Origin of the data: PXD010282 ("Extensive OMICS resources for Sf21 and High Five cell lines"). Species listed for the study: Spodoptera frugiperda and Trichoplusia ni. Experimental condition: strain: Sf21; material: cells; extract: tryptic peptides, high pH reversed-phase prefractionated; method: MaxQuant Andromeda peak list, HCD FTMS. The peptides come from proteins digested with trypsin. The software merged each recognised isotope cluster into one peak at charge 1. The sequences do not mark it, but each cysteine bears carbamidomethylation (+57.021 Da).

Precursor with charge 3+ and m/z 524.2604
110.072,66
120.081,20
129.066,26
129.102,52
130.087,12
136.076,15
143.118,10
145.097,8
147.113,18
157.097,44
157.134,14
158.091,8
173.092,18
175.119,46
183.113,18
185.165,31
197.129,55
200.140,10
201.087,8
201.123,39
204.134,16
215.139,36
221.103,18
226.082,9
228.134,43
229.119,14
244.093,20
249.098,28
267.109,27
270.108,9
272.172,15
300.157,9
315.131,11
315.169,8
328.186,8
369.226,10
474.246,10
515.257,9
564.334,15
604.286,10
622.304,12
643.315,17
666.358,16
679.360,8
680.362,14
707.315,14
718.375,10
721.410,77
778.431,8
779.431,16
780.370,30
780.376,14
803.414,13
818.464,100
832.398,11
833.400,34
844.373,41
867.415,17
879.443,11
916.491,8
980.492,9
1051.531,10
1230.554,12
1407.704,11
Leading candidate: VGALDATVHQEM(ox)AGR (0.90)
Chemical formula: C64H107N21O23S
Bond coverage: 6 of 14
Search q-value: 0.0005
Peak identities: 110.07 = immonium H; 129.10 = a_2; 175.12 = y_1; 157.10 = b_2; 228.13 = b_3; 844.37 = y_7; 643.32 = y_6-CH4SO; 780.38 = y_7-CH4SO; 707.32 = y_6; 1230.55 = y_11; 1407.70 = y_14-CH4SO; 879.44 = y_8-CH4SO; 1051.53 = y_10-CH4SO; 200.14 = a_3; 300.16 = internal ALD; 515.26 = y_5-CH4SO; 980.49 = y_9-CH4SO; 158.09 = y_1-NH3